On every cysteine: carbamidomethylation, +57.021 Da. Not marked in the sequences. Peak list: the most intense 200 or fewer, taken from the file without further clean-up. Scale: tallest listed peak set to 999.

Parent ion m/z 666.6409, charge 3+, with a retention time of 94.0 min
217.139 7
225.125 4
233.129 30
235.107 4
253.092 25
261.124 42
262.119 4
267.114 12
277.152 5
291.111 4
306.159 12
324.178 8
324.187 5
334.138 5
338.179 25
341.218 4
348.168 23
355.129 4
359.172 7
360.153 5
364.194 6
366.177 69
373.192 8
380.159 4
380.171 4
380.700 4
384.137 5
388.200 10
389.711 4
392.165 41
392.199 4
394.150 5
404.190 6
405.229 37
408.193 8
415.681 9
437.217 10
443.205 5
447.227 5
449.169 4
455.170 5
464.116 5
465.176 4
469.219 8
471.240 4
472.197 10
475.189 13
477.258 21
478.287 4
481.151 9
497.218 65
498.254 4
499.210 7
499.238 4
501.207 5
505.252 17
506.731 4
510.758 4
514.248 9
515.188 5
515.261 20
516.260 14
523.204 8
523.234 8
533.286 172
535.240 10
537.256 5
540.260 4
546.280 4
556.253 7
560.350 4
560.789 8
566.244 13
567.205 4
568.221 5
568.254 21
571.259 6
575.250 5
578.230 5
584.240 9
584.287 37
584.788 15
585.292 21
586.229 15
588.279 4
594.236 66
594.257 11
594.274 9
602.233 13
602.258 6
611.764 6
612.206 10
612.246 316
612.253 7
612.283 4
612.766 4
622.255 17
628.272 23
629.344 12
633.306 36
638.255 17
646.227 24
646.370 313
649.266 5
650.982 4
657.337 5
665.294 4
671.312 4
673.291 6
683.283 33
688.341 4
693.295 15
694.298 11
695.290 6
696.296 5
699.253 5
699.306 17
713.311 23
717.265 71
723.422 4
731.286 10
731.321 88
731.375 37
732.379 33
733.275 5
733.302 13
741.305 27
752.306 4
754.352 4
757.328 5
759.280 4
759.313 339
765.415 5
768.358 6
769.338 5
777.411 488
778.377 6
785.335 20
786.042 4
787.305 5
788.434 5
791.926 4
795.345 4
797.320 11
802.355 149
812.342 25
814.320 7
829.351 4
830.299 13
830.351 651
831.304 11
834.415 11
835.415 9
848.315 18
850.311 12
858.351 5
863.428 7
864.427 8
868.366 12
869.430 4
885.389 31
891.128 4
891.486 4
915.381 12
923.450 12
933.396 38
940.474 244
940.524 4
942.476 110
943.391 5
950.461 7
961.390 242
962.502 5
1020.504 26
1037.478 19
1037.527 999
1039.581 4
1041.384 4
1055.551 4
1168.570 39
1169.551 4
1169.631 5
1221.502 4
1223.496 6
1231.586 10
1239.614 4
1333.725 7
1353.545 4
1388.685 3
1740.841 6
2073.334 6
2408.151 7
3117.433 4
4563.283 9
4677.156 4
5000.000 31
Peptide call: HDIMDFAMPYMIQVMR
ID confidence: very strong
Modifications: none
Error: -1.1 ppm
Share of listed intensity explained: 77%
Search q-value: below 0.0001
Precursor neutral mass: 1996.901 Da
Order not fixed by the main ion series: H1-D2, M15-R16
Fragment assignments: y8+ = 1037.527, b7+ = 830.351, y6+ = 777.411, b6+ = 759.313, b5+ = 612.246, y5+ = 646.370, y7+ = 940.474, b8+ = 961.390, y4+ = 533.286, a7+ = 802.355, a6+ = 731.321, b3+ = 366.177, b5-H2O+ = 594.236, b4+ = 497.218, internal PY = 261.124, internal MPY = 392.165, y9+ = 1168.570, a8+ = 933.396, y3+ = 405.229, internal PYMIQ = 633.306, internal PYMIQV = 732.379, internal PY-CO = 233.129, b6-H2O+ = 741.305, y8-NH3+ = 1020.504, a3+ = 338.179, b7-H2O+ = 812.342, b2+ = 253.092, b3-H2O+ = 348.168, internal DIMD = 475.189, y2+ = 306.159, y7-NH3+ = 923.450, y5-NH3+ = 629.344, b8-H2O++ = 472.197, y3-NH3+ = 388.200, b7++ = 415.681, internal MPYM = 523.204, internal YMI = 408.193, internal MIQ = 373.192, a4+ = 469.219, internal QVM = 359.172, internal DFA = 334.138, internal IQV = 341.218, b6++ = 380.159, y8-NH3++ = 510.758, y10+ = 1239.614, b10+ = 1221.502

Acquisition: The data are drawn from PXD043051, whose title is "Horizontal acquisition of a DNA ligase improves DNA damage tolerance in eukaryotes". The sample was sourced from Adineta vaga. Sample conditions: material: whole animal soluble protein extract. Digestion: trypsin. The spectra were recorded on timsTOF Pro.